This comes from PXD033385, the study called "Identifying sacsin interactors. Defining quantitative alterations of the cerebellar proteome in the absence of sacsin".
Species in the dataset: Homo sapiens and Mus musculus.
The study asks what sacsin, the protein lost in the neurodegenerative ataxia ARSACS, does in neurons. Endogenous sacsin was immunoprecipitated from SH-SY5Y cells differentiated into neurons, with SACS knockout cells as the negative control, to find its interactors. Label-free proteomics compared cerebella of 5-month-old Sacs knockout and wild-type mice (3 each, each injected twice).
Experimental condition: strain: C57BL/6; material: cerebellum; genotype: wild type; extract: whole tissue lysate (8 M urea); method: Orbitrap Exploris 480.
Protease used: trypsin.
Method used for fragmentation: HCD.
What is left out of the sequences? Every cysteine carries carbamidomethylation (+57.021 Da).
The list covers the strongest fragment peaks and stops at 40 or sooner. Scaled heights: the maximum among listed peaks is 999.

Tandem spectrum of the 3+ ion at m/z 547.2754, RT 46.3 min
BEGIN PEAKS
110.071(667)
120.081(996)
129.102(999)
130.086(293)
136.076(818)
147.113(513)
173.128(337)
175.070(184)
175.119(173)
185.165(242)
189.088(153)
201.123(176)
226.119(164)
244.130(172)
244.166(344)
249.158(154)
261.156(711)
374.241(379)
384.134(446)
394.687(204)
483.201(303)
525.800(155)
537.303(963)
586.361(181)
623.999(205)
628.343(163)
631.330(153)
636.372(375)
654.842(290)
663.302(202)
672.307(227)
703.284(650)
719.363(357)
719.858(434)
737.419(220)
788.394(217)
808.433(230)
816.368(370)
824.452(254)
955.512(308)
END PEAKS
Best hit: MDHVYGLSTVYLNK
Probability: 0.99
PTMs: none
Formula: C74H114N18O22S
Monoisotopic mass: 1638.8076 Da
Error: -2.0 ppm
Explained intensity: 61%
Bond coverage: 10 of 13
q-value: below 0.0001
Neutral mass: 1638.804 Da
Peak labels:
ion	m/z
y1	147.113
y2	261.156
y3	374.241
y4	537.303
y5	636.372
y6	737.419
y7	824.452
b3	384.134
b4	483.201
b6	703.284
b7	816.368
y1-H2O	129.102
y1-NH3	130.086
y2-NH3	244.130
int LS-CO	173.128
int ST	189.088
int LS	201.123
Imm-H	110.071
Imm-Y	136.076